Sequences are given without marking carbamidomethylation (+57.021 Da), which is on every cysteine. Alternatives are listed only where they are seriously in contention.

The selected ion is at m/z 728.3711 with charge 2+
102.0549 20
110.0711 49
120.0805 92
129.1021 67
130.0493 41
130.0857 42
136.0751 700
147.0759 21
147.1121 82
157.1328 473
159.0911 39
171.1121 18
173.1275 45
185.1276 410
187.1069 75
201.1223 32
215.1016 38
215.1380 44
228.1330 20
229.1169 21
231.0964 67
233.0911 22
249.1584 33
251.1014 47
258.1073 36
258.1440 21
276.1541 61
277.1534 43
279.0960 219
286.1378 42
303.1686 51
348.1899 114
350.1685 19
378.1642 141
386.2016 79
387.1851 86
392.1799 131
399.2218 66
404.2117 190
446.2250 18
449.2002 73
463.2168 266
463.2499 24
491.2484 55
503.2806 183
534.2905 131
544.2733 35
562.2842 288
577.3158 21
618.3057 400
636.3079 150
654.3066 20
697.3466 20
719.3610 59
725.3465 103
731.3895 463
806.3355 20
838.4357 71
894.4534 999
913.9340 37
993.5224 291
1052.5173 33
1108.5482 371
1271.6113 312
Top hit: ALYDVYLDVQEK [99%]
Mods: none; Molecular formula: C67H102N14O22; Precursor error: -1.1 ppm; Bonds covered: 10 of 11; Species: Homo sapiens; Precursor neutral mass: 1454.728 Da; Order not fixed by the main ion series: A1-L2
Peak annotations:
m/z 102.05: imm E
m/z 129.10: y1-18
m/z 130.09: y1-17
m/z 136.08: imm Y
m/z 147.11: y1
m/z 157.13: a2
m/z 185.13: b2
m/z 187.11: int DV-28
m/z 201.12: int LD-28
m/z 215.10: int DV
m/z 228.13: int VQ
m/z 229.12: int LD
m/z 249.16: int LY-28
m/z 251.10: int YD-28
m/z 258.11: int QE
m/z 258.14: y2-18
m/z 276.15: y2
m/z 277.15: int LY
m/z 279.10: int YD
m/z 348.19: b3
m/z 378.16: int YDV
m/z 386.20: y3-18
m/z 387.19: y3-17
m/z 392.18: int LYD
m/z 404.21: y3
m/z 463.22: b4
m/z 491.25: int LYDV
m/z 503.28: y4
m/z 534.29: a5
m/z 544.27: b5-18
m/z 562.28: b5
m/z 618.31: y5
m/z 636.31: y10^2
m/z 719.36: prec-18^2
m/z 725.35: b6
m/z 731.39: y6
m/z 838.44: b7
m/z 894.45: y7
m/z 993.52: y8
m/z 1052.52: b9
m/z 1108.55: y9
m/z 1271.61: y10

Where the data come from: The biological source of the sample is Homo sapiens. Precursors were fragmented using HCD.